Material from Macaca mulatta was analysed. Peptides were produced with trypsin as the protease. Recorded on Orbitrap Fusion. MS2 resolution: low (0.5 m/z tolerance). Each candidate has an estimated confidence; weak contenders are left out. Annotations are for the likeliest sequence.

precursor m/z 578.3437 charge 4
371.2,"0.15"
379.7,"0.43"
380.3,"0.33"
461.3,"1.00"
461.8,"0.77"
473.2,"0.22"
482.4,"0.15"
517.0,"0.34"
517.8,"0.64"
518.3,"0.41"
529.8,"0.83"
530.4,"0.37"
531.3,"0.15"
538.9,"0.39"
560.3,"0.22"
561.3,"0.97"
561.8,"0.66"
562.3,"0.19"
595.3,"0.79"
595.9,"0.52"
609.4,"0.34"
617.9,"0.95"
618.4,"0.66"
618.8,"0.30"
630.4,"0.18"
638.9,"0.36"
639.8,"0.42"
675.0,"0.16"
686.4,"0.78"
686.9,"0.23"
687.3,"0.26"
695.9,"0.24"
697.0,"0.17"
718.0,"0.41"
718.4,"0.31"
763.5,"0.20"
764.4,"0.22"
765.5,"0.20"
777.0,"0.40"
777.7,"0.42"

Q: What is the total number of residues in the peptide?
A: Residue count: 15.

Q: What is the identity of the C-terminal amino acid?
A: That is lysine (K).

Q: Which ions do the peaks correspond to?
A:
| m/z | ion |
|---|---|
| 561.3 | y7++ |
| 617.9 | y8++ |
| 718.0 | y10++ |
| 763.5 | b4+ |
| 538.9 | b7++ |
| 595.3 | b8++ |
| 638.9 | b9++ |
| 695.9 | b10++ |
| 777.0 | b11++ |

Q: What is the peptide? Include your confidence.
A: (+304.21)-ELSELSLLSLYGIHK(+304.21)
Match confidence: secure

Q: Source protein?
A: acid phosphatase (ACP3, F7FVP6), residues 237 to 251; the same sequence is also encoded elsewhere (other genes: 2).